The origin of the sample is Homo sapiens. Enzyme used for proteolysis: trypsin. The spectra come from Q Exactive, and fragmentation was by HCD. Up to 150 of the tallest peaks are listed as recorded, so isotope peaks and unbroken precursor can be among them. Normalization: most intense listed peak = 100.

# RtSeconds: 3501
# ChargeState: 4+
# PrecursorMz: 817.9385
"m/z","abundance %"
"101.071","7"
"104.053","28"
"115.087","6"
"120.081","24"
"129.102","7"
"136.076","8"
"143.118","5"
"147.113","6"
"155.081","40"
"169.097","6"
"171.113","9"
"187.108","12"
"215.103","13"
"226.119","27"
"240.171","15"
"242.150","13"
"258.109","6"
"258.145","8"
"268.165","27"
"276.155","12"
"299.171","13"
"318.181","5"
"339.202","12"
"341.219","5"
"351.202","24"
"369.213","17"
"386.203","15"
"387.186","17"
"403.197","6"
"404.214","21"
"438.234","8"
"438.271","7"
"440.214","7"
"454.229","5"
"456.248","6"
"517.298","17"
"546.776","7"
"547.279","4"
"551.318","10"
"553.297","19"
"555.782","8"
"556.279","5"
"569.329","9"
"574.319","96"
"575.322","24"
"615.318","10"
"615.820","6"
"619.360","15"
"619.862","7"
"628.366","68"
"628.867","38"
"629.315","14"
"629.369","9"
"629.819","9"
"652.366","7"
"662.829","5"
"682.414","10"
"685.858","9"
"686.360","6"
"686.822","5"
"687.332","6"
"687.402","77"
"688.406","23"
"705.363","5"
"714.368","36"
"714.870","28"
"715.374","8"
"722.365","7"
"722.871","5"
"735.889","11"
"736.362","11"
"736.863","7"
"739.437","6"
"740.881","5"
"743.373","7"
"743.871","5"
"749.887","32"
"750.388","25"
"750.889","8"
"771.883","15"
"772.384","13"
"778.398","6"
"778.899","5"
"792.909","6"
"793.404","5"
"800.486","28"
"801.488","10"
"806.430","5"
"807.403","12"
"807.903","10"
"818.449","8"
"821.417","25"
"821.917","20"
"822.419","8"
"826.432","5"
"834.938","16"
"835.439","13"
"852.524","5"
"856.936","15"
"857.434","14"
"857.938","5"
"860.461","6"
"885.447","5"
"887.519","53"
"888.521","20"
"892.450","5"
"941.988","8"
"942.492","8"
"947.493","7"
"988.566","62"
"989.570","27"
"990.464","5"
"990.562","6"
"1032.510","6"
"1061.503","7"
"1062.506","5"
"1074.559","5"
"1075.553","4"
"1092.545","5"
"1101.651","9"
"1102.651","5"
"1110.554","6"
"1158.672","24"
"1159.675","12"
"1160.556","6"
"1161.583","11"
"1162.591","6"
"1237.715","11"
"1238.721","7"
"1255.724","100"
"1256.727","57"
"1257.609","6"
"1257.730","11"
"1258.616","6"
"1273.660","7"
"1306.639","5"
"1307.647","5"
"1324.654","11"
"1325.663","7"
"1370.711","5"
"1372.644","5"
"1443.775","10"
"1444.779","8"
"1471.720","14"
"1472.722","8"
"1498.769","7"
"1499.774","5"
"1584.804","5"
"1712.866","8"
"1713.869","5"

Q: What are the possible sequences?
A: {"VDPQLVDGHLSYFLGAIGMPGLTSLIGIQEK": "confident"}

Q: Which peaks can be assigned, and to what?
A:
* 101.071 = imm. Q
* 104.053 = imm. M
* 120.081 = imm. F
* 129.102 = y(1)-18
* 136.076 = imm. Y
* 143.118 = internal LG-28
* 147.113 = y(1)
* 155.081 = internal PG
* 171.113 = internal LG
* 187.108 = a(2)
* 215.103 = b(2)
* 226.119 = internal PQ
* 242.150 = internal QL
* 258.109 = internal QE
* 258.145 = y(2)-18
* 268.165 = internal PGL
* 276.155 = y(2)
* 299.171 = internal GIQ
* 318.181 = internal FLG
* 339.202 = internal PQL
* 341.219 = internal QLV
* 369.213 = internal PGLT
* 386.203 = y(3)-18
* 387.186 = y(3)-17
* 404.214 = y(3)
* 438.271 = internal PQLV
* 440.214 = b(4)
* 454.229 = internal DPQL
* 456.248 = internal QLVD
* 517.298 = y(4)
* 553.297 = b(5)
* 569.329 = internal PGLTSL
* 574.319 = y(5)
* 575.322 = y(5) M+1
* 619.360 = y(12)-18(2+)
* 619.862 = y(12)-18(2+) M+1
* 628.366 = y(12)(2+)
* 628.867 = y(12)(2+) M+1
* 629.369 = y(12)(2+) M+2
* 652.366 = b(6)
* 662.829 = b(12)(2+)
* 687.402 = y(6)
* 688.406 = y(6) M+1
* 736.362 = b(13)(2+)
* 736.863 = b(13)(2+) M+1
* 792.909 = b(14)(2+)
* 800.486 = y(7)
* 801.488 = y(7) M+1
* 821.417 = b(15)(2+)
* 821.917 = b(15)(2+) M+1
* 822.419 = b(15)(2+) M+2
* 856.936 = b(16)(2+)
* 857.434 = b(16)(2+) M+1
* 857.938 = b(16)(2+) M+2
* 887.519 = y(8)
* 888.521 = y(8) M+1
* 941.988 = b(18)(2+)
* 942.492 = b(18)(2+) M+1
* 988.566 = y(9)
* 989.570 = y(9) M+1
* 1074.559 = b(10)
* 1075.553 = b(10) M+1
* 1101.651 = y(10)
* 1102.651 = y(10) M+1
* 1158.672 = y(11)
* 1159.675 = y(11) M+1
* 1161.583 = b(11)
* 1162.591 = b(11) M+1
* 1237.715 = y(12)-18
* 1238.721 = y(12)-18 M+1
* 1255.724 = y(12)
* 1256.727 = y(12) M+1
* 1257.730 = y(12) M+2
* 1306.639 = b(12)-18
* 1307.647 = b(12)-18 M+1
* 1324.654 = b(12)
* 1325.663 = b(12) M+1
* 1443.775 = y(14)
* 1444.779 = y(14) M+1
* 1471.720 = b(13)
* 1472.722 = b(13) M+1
* 1584.804 = b(14)
* 1712.866 = b(16)
* 1713.869 = b(16) M+1

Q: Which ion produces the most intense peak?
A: That peak, m/z 1255.724, is y(12): the last 12 residues (PGLTSLIGIQEK), charge 1+.

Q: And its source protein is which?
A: Prostaglandin reductase 2 (PTGR2, Q8N8N7), residues 117 to 147.